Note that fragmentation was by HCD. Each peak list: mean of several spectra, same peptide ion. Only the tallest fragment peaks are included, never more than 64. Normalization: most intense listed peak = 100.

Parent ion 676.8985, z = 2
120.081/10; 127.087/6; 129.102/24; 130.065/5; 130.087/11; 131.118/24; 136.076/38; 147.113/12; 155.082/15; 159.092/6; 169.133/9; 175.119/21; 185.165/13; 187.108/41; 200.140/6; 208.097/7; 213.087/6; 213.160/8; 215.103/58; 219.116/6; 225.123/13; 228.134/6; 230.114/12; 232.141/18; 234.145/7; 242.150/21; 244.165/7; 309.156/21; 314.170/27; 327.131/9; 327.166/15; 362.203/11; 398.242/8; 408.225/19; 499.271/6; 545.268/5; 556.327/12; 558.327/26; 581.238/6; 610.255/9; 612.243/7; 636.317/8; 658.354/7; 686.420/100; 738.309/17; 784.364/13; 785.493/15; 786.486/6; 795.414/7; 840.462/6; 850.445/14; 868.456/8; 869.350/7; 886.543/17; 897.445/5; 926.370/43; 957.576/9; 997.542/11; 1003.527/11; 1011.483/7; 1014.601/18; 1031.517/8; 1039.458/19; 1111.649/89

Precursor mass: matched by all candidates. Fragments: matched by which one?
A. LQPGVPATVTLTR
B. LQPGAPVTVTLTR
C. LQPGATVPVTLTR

The answer is C.

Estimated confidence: 99%
Peak labels: 686.420 (y(6)), 1111.649 (y(11)), 242.150 (b(2)), 175.119 (y(1)), 1014.601 (y(10)), 886.543 (y(8)), 785.493 (y(7)), 327.166 (internal PGAT), 225.123 (b(2)-NH3), 230.114 (internal GAT), 556.327 (y(11) 2+), 957.576 (y(9)), 786.486 (y(7) isotope)